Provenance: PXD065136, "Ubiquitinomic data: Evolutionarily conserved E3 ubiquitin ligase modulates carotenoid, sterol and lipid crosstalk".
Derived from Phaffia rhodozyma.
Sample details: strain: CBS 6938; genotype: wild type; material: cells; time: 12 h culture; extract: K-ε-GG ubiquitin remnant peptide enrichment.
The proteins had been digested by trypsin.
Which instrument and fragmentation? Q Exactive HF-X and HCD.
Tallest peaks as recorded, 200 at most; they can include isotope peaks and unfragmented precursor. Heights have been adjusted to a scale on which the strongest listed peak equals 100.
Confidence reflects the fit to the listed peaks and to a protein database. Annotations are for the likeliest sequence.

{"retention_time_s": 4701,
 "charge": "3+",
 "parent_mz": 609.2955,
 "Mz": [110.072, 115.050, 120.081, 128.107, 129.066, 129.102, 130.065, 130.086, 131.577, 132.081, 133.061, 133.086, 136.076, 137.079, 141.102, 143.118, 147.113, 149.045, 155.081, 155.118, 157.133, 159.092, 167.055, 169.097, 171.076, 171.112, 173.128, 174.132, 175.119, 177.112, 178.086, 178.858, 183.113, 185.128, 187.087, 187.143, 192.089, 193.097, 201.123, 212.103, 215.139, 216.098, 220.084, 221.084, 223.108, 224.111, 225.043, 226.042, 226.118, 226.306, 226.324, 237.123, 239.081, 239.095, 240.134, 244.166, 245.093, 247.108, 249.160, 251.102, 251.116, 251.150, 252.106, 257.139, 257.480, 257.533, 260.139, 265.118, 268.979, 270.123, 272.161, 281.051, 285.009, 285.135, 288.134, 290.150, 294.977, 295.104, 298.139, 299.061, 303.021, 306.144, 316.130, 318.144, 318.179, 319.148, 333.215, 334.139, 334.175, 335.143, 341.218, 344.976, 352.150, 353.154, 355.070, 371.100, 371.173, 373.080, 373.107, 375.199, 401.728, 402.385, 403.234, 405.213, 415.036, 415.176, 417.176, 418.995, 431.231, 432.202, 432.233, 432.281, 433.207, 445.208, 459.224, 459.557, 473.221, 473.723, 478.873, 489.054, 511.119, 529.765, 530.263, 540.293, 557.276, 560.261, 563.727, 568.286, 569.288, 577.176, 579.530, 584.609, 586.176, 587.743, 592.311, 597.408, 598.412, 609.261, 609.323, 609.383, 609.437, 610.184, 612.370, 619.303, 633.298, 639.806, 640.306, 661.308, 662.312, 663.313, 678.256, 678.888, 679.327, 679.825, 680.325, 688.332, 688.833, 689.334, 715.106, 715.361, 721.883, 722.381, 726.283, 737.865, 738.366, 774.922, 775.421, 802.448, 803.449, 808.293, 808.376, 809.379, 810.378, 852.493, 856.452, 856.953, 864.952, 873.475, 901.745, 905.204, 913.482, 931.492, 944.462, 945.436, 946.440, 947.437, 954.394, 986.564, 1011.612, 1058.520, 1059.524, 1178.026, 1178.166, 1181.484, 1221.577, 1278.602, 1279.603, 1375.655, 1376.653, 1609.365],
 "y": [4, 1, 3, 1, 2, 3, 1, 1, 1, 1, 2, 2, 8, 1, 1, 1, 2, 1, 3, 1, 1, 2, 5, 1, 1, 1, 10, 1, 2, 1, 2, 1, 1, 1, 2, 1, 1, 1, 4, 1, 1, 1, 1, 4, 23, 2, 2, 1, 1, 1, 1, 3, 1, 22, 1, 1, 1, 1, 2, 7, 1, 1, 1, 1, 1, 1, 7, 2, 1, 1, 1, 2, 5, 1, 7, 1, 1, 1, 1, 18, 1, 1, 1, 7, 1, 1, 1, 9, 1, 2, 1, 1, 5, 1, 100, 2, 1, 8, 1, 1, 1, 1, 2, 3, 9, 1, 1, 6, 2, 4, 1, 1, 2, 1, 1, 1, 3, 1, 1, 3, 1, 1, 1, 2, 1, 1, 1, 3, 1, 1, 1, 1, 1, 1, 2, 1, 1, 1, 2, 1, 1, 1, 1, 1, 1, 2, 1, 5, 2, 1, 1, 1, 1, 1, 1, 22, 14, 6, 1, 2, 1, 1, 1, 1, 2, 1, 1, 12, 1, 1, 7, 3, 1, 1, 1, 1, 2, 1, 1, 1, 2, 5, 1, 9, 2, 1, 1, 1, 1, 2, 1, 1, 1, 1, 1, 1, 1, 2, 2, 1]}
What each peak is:
110.072: Imm-H
120.081: Imm-F
136.076: Imm-Y
137.079: Imm-Y isotope
175.119: y1
223.108: a2
224.111: a2 isotope
251.102: b2
252.106: b2 isotope
318.144: int. PGY
319.148: int. PGY isotope
334.139: b3-H2O
334.175: int. GYL
335.143: b3-H2O isotope
352.150: b3
353.154: b3 isotope
415.176: y3-NH3
431.231: int. PGYL
432.202: y3
432.233: int. PGYL isotope
433.207: y3 isotope
473.221: y7++
473.723: y7++ isotope
529.765: y8++
530.263: y8++ isotope
560.261: y4
568.286: int. PGYLH
569.288: int. PGYLH isotope
639.806: y10++
640.306: y10++ isotope
661.308: y5
662.312: y5 isotope
663.313: y5 2nd isotope
679.327: y11-H2O++
679.825: y11-H2O++ isotope
680.325: y11-H2O++ 2nd isotope
688.332: y11++
688.833: y11++ isotope
689.334: y11++ 2nd isotope
715.361: int. PGYLHF
737.865: y12++
808.376: y6
809.379: y6 isotope
810.378: y6 2nd isotope
945.436: y7
946.440: y7 isotope
947.437: y7 2nd isotope
1058.520: y8
1059.524: y8 isotope
1221.577: y9
1278.602: y10
1279.603: y10 isotope
1375.655: y11
1376.653: y11 isotope
Proposed peptide: SYTVPGYLHFTQPC[Carbamidomethyl]R
ID confidence: 99%
Next best: none found
Modified residues: carbamidomethylation on C14; Monoisotopic mass: 1824.8617 Da; Bond coverage: 12 of 14; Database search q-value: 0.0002; Source protein: Large ribosomal subunit protein mL43 (A0A0F7SJ17); Precursor neutral mass: 1824.865 Da
Probably mixed in: TWEPLC[Carbamidomethyl]VSVK (2+, m/z 609.81): y1 147.113, b2 288.134, y3 333.215, b3 417.176, y4 432.281, y5 592.311, y7 802.448, y8 931.492